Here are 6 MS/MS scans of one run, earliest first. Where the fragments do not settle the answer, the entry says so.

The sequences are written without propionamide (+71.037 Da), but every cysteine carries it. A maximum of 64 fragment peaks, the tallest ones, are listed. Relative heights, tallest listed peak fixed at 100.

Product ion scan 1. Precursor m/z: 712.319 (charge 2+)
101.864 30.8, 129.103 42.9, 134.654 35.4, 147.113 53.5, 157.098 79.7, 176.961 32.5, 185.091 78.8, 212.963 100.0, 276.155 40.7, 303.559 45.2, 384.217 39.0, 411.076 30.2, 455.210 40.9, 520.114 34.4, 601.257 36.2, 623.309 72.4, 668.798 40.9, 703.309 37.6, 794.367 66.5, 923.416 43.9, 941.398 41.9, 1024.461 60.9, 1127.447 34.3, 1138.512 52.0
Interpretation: SPTNTEGNP(+15.99)AYEK (confidence 0.70) or something else (confidence 0.30)
Marked peaks: 129.103 -> y1-18; 147.113 -> y1; 157.098 -> a2; 185.091 -> b2; 276.155 -> y2; 623.309 -> y5; 668.798 -> y12(2+); 703.309 -> prec-18(2+); 794.367 -> y7; 923.416 -> y8; 1024.461 -> y9; 1138.512 -> y10

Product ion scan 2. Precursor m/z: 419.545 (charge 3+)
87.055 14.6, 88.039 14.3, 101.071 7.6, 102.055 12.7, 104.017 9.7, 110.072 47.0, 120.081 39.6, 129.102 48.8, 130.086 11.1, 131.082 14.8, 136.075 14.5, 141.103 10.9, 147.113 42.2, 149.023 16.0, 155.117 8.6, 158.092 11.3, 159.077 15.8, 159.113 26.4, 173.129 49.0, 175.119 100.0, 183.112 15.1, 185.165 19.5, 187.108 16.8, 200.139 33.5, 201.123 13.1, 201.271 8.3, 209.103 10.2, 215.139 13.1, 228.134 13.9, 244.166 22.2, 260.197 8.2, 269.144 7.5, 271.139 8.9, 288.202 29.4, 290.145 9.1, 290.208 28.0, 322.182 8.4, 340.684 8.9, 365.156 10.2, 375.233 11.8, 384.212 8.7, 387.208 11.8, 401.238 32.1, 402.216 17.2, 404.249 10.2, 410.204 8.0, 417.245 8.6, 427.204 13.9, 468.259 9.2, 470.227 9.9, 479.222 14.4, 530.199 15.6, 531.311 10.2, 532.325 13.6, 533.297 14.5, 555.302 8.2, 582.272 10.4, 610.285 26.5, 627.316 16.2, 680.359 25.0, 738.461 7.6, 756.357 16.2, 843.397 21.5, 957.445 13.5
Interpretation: VSLNSESLHDR (confidence 0.99)
Elemental formula: C51H85N17O20; Share of listed intensity explained: 32%; Bond coverage: 8 of 10; Peptide ends: one end was not made by the enzyme
Marked peaks: 87.055 -> immonium N; 88.039 -> immonium D; 102.055 -> immonium E; 110.072 -> immonium H; 158.092 -> y1-17; 159.113 -> a2; 175.119 -> y1; 187.108 -> b2; 290.145 -> y2; 427.204 -> y3; 479.222 -> y8(2+); 610.285 -> y5-17; 627.316 -> y5; 756.357 -> y6; 843.397 -> y7; 957.445 -> y8

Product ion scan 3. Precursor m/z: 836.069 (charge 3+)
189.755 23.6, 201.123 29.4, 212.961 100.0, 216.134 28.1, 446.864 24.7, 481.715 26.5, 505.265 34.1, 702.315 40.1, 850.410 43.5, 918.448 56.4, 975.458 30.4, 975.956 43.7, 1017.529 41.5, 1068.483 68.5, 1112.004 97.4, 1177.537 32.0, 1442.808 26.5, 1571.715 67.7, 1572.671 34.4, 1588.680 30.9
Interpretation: GLLSGEYSKPAPESGDGEQVTEQK (confidence 0.90)
Elemental formula: C106H168N28O42; Share of listed intensity explained: 65%; Bond coverage: 9 of 23; Protein match: Ubiquitin carboxyl-terminal hydrolase (USP5, F1N3P2); Peptide ends: one end was not made by the enzyme
Marked peaks: 201.123 -> LS internal; 216.134 -> SK internal; 505.265 -> y4; 702.315 -> y13(2+); 850.410 -> y16(2+); 918.448 -> y8; 975.458 -> y18(2+); 975.956 -> y18(2+)+i; 1068.483 -> y20(2+); 1112.004 -> y21(2+); 1177.537 -> y11; 1571.715 -> y15

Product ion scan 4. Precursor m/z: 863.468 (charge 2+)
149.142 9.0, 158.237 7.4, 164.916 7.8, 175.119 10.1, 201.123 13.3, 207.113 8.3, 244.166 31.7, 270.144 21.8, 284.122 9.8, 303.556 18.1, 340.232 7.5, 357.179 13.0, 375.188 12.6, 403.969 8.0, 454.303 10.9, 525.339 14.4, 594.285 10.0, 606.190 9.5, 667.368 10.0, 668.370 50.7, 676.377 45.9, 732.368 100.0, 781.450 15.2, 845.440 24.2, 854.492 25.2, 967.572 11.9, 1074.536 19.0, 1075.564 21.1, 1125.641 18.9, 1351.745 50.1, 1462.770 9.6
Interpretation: SSLSPEGTLTVEAPLPK (confidence 0.90)
Elemental formula: C76H128N18O27; Share of listed intensity explained: 44%; Bond coverage: 6 of 16; Protein match: Heat shock protein beta-1 (HSPB1, Q3T149); Peptide ends: one end was not made by the enzyme
Marked peaks: 201.123 -> SL internal; 244.166 -> y2; 270.144 -> b3-18; 284.122 -> PEG internal; 357.179 -> b4-18; 375.188 -> b4; 454.303 -> y4; 525.339 -> y5; 667.368 -> y13-18(2+); 676.377 -> y13(2+); 854.492 -> y8; 1125.641 -> y11; 1351.745 -> y13

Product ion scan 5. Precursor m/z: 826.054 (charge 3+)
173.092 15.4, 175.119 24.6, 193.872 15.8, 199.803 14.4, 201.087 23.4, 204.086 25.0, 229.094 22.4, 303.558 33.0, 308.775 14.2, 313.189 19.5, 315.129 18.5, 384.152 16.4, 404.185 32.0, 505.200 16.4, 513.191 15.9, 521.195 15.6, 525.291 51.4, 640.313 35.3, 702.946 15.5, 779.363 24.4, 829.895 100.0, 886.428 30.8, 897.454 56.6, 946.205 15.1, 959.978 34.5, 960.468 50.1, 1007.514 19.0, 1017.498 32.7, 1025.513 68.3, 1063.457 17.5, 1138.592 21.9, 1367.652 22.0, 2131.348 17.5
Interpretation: AENNEFITW(+3.99)NDIQASVDHVNR (confidence 0.90)
Elemental formula: C105H158N32O38; Share of listed intensity explained: 66%; Bond coverage: 13 of 20; Protein match: Ras GTPase-activating-like protein IQGAP1 (IQGAP1, A0A3Q1MIB0)
Marked peaks: 173.092 -> a2; 175.119 -> y1; 201.087 -> b2; 229.094 -> NN internal; 313.189 -> IQA internal; 315.129 -> b3; 505.200 -> NNEF internal; 521.195 -> TW(+3.99)ND internal; 525.291 -> y4; 640.313 -> y5; 779.363 -> y13(2+); 829.895 -> y14(2+); 886.428 -> y15(2+); 897.454 -> y8; 959.978 -> y16(2+); 1007.514 -> y9-18; 1025.513 -> y9; 1138.592 -> y10; 1367.652 -> y12

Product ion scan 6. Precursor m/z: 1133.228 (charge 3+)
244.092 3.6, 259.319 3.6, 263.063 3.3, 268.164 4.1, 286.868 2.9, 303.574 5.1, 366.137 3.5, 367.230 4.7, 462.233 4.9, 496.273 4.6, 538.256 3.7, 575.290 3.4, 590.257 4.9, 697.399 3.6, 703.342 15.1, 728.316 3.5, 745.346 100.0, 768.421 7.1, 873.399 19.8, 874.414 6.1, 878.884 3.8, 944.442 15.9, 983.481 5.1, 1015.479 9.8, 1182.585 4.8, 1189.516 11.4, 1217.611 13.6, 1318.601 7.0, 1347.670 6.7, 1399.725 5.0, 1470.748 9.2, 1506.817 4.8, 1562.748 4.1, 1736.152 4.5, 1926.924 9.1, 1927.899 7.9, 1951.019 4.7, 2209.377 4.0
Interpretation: GADFQALPLGSTAAVAPLGVELECAAQPGETEGR at M+1 (confidence 0.90)
Elemental formula: C146H234N40O51S; Share of listed intensity explained: 67%; Bond coverage: 11 of 33; Protein match: Thrombomodulin (A0A3Q1MBI9)
Marked peaks: 244.092 -> b3; 268.164 -> PLG internal; 462.233 -> y4; 496.273 -> PLGVE internal; 590.257 -> b6; 703.342 -> b7; 728.316 -> y7-17; 745.346 -> y7; 873.399 -> y8; 944.442 -> y9; 1015.479 -> y10; 1189.516 -> y11; 1347.670 -> y27(2+); 1399.725 -> b15; 1470.748 -> b16; 1926.924 -> y18

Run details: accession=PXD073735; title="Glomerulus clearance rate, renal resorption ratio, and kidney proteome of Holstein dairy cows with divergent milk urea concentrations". The sample was taken from Bos taurus. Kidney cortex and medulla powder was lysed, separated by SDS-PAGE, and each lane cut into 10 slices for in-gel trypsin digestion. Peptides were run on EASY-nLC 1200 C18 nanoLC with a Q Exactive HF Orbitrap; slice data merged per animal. Protein cleavage by trypsin. The peptides were measured on Q Exactive HF.